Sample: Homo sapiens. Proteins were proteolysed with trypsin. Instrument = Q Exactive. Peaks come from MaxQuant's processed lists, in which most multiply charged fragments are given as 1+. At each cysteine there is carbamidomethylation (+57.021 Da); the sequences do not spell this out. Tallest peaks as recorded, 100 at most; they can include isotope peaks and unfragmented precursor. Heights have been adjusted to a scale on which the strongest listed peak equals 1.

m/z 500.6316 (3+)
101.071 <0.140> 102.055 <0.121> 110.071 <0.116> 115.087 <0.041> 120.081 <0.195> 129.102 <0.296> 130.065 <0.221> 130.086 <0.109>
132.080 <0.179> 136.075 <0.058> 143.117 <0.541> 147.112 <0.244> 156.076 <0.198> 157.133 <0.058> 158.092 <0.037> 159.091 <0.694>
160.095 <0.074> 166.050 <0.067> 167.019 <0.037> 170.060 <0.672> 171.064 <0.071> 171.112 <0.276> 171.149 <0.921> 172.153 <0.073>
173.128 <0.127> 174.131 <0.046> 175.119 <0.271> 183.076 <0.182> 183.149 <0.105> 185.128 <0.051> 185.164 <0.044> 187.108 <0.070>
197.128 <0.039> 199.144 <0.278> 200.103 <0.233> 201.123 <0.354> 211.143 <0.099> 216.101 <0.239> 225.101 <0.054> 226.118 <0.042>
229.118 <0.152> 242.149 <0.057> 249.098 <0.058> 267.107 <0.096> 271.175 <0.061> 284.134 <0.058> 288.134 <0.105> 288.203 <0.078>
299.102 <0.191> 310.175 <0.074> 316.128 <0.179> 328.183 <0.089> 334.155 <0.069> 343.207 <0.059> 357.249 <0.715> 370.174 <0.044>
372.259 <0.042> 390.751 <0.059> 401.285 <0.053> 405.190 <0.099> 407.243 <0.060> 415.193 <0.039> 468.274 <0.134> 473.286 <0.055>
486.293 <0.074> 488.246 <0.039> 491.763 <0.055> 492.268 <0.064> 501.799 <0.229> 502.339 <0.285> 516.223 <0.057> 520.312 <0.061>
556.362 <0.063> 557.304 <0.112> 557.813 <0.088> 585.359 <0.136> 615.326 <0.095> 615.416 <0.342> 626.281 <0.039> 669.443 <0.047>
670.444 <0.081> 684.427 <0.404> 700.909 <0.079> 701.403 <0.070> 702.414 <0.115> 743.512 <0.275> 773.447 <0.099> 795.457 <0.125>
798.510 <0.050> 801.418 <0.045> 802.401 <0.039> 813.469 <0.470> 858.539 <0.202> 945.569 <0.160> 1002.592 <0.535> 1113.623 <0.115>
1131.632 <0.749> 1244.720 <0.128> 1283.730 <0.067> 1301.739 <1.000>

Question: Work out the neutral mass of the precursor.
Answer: Take the m/z, subtract 1.00728, multiply what remains by 3, and you get 1498.873 Da.

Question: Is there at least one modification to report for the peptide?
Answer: No, none.

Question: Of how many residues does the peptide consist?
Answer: The peptide has 14 residues.

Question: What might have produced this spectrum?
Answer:
- VVGLEGSDKLTILR: 99%

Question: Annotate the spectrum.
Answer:
175.119 → y1 +R
288.203 → y2 +L
401.285 → y3 +I
615.416 → y5 +LT
743.512 → y6 +K
372.259 → y6²⁺
858.539 → y7 +D
945.569 → y8 +S
473.286 → y8²⁺
1002.592 → y9 +G
1131.632 → y10 +E
1244.720 → y11 +L
1301.739 → y12 +G
700.909 → y13²⁺ +V
199.144 → b2 +VV
158.092 → y1-NH3
271.175 → y2-NH3
1113.623 → y10-H2O
1283.730 → y12-H2O
171.149 → a2
102.055 → imm E
172.153 → a2 M+1